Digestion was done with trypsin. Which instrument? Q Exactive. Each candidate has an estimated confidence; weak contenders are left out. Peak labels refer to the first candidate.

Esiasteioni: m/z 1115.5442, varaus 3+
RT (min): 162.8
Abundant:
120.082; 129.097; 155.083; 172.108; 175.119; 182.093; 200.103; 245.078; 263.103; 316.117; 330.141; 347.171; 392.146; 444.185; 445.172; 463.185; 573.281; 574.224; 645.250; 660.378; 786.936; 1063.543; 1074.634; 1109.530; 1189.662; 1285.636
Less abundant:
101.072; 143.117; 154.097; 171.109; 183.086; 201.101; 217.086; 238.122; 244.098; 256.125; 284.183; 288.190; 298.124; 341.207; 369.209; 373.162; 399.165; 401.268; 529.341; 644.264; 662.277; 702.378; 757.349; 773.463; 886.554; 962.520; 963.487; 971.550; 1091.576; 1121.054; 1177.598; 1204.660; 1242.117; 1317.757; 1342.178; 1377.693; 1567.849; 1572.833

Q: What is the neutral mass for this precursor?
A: 3343.611 Da, where the mass equals 3 times (m/z − 1.00728).

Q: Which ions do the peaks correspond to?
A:
y1: 175.12
y4: 529.34
y6: 773.46
y7: 886.55
y9: 1074.63
y10: 1189.66
y11: 1317.76
y13: 1567.85
y16^2+: 963.49
y18^2+: 1063.54
y19^2+: 1121.05
y20^2+: 1177.60
y21^2+: 1242.12
y22^2+: 1285.64
y23^2+: 1342.18
y24^2+: 1377.69
b2: 200.10
b3: 347.17
b6: 662.28
b2-H2O: 182.09
b4-H2O: 444.19
b4-NH3: 445.17
b6-H2O: 644.26
b6-NH3: 645.25
b7-H2O: 757.35
a1: 101.07
a2: 172.11
internal DE: 245.08
internal FD: 263.10
internal FDE: 392.15
internal AFDE: 463.19
imm. F: 120.08

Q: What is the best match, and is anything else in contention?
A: QAFDEAISELDSLNEDSYKDSTLIMQLLR 0.99

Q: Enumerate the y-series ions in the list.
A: y1, y4, y6, y7, y9, y10, y11, y13, y16, y18, y19, y20, y21, y22, y23 and y24.

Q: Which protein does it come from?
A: 14-3-3 domain-containing protein (KY290_032019, A0ABQ7UAY2), residues 200 to 228 (shared; other genes: 1).